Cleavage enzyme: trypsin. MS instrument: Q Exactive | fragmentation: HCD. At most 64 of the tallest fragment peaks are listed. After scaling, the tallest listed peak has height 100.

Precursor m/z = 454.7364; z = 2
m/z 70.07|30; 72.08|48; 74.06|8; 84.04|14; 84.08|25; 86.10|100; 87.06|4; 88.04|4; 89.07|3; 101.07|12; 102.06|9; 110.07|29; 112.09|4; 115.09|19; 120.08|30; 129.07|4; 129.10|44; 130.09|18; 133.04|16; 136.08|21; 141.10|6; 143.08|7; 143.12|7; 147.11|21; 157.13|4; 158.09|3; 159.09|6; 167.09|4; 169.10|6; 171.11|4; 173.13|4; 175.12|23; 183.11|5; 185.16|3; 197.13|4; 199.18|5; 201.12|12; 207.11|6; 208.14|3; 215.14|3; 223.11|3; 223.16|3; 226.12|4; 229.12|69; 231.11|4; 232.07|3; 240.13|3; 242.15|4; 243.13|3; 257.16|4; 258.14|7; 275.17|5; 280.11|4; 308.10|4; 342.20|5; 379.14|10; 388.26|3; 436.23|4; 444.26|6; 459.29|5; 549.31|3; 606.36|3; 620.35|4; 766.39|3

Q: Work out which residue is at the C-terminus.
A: Lysine, i.e. K.

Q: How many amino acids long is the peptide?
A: Number of residues: 8.

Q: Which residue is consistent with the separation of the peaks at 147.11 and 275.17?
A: The spacing of 128.06 matches glutamine (Q), whose residue mass is 128.06.

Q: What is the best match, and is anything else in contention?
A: AAC(cam)FAIQK
Probability: 0.99
Other contenders: none found

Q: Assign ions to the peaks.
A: 84.04: imm Q-17 | 84.08: imm K-17 | 86.10: imm L/I | 101.07: imm Q | 115.09: a2 | 120.08: imm F | 129.10: y1-18 | 130.09: y1-17 | 133.04: imm C(cam) | 143.08: b2 | 147.11: y1 | 257.16: y2-18 | 258.14: y2-17 | 275.17: y2 | 379.14: int. AC(cam)F | 388.26: y3 | 459.29: y4 | 606.36: y5 | 766.39: y6

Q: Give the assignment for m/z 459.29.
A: m/z 459.29 is due to y4, that is, the last 4 residues (AIQK), charge 1+.

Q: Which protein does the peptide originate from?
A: Serine palmitoyltransferase 1 (SPTLC1, O15269), residues 190 to 197.

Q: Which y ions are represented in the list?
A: y1, y2, y3, y4, y5 and y6.

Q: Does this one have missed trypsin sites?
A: No missed sites.